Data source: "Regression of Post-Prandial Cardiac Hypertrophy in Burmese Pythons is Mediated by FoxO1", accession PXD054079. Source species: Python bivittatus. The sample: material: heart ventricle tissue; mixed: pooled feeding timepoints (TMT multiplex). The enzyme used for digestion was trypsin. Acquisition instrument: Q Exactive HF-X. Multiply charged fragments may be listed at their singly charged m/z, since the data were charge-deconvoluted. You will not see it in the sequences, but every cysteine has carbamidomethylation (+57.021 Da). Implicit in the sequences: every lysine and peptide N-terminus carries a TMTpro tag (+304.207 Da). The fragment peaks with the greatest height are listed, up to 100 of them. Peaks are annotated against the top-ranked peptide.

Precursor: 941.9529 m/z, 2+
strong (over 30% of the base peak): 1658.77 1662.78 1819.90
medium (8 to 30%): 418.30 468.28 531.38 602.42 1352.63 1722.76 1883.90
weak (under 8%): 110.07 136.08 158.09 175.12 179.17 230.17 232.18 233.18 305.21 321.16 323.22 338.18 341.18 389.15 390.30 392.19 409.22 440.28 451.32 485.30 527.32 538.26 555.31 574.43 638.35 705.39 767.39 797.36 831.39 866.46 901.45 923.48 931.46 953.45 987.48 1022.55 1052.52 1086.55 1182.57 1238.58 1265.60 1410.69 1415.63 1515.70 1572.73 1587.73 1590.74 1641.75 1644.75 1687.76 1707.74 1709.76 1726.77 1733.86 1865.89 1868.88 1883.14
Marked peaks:
y_1+	175.12
y_2+	338.18
y_3+	409.22
y_4+	538.26
y_6+	797.36
y_8+	953.45
y_9+	1052.52
y_12+	1415.63
b_1+	468.28
b_2+	555.31
b_4+	831.39
b_6+	987.48
b_7+	1086.55
y_1-NH3+	158.09
y_2-NH3+	321.16
y_3-NH3+	392.19
b_3-CH4SO+	638.35
b_4-CH4SO+	767.39
b_5-CH4SO+	866.46
b_6-CH4SO+	923.48
b_7-CH4SO+	1022.55
b_10-CH4SO+	1410.69
a_1+	440.28
a_2+	527.32
imm Y	136.08
cleaved tag	305.21
Potential peptides: {"YSM[+15.9949]EVGVCVEAYR": "near certain"}
Calculated monoisotopic mass: 1881.8926 Da | Precursor mass error: -0.7 ppm | Cleavages seen: 10 of 12 | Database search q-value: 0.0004 | Source protein: Acyl-coenzyme A thioesterase 11 (ACOT11, A0A9F2QW53) | Position in protein: 258-270 | Taxon: Python bivittatus